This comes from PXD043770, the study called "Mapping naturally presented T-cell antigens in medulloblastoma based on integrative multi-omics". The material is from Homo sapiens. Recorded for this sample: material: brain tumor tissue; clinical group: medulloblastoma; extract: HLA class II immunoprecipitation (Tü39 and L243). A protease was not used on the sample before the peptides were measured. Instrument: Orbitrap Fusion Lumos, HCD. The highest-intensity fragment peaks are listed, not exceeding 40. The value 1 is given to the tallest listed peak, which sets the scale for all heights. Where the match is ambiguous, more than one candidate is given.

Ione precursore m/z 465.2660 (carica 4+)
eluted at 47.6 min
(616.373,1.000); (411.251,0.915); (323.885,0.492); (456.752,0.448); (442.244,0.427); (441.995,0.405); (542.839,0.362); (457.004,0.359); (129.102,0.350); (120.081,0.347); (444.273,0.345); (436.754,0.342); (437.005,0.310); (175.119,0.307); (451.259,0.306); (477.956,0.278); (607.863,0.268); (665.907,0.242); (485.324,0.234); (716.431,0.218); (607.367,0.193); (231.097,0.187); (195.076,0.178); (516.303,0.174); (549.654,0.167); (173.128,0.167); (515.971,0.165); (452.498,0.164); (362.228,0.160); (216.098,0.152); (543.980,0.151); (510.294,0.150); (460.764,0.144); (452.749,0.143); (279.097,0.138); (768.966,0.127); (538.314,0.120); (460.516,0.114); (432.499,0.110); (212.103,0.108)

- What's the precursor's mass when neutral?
  Computed: 1857.035 Da. Method: (m/z − 1.00728) × 4.

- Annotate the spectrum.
  y1 = 175.119, y8++ = 485.324, y8+++ = 323.885, y9++ = 542.839, y9+++ = 362.228, y10++ = 616.373, y10+++ = 411.251, y11++ = 665.907, y11+++ = 444.273, y12++ = 716.431, y12+++ = 477.956, y13+++ = 515.971, y14+++ = 549.654, y15++++ = 436.754, b2 = 212.103, y10-H2O++ = 607.367, y10-NH3++ = 607.863, b2-NH3 = 195.076, parent-H2O++++ = 460.764, internal TN = 216.098, immonium F = 120.081, y15++++ isotope = 437.005, y13+++ isotope = 516.303

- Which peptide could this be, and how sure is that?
  NPTNTVFDAKRLIGRR, 0.99